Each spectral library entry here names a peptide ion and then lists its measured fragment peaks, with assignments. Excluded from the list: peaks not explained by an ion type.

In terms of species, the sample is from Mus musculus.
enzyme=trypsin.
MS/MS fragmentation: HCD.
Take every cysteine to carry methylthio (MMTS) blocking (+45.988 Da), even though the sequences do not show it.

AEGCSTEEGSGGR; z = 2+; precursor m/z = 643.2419
1085.397, int 100 (y11)
879.379, int 82 (y9)
201.087, int 75 (b2)
173.092, int 74 (a2)
792.349, int 55 (y8)
258.108, int 48 (b3)
691.299, int 48 (y7)
562.258, int 45 (y6)
433.215, int 43 (y5)
289.161, int 17 (y3)
102.055, int 16 (imm E)
1028.375, int 16 (y10)
376.192, int 5 (y4)
175.119, int 5 (y1)
Reliability: almost certain, 99%

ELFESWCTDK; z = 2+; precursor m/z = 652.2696
120.081, int 100 (imm F)
215.139, int 51 (a2)
785.295, int 38 (y6)
1061.407, int 19 (y8)
914.339, int 18 (y7)
277.118, int 16 (FE internal)
512.184, int 16 (y4)
243.133, int 15 (b2)
147.113, int 13 (y1)
129.102, int 12 (y1-H2O)
698.263, int 12 (y5)
249.123, int 11 (FE-CO internal)
363.186, int 10 (y3)
102.055, int 8 (a1)
896.328, int 8 (y7-H2O)
225.122, int 7 (b2-H2O)
372.190, int 7 (b3-H2O)
159.091, int 7 (imm W)
262.139, int 6 (y2)
274.118, int 6 (SW internal)
130.086, int 6 (y1-NH3)
364.149, int 5 (FES internal)
552.158, int 2 (ESWC internal)
522.200, int 2 (y8-H2O++)
Reliability: almost certain, 99%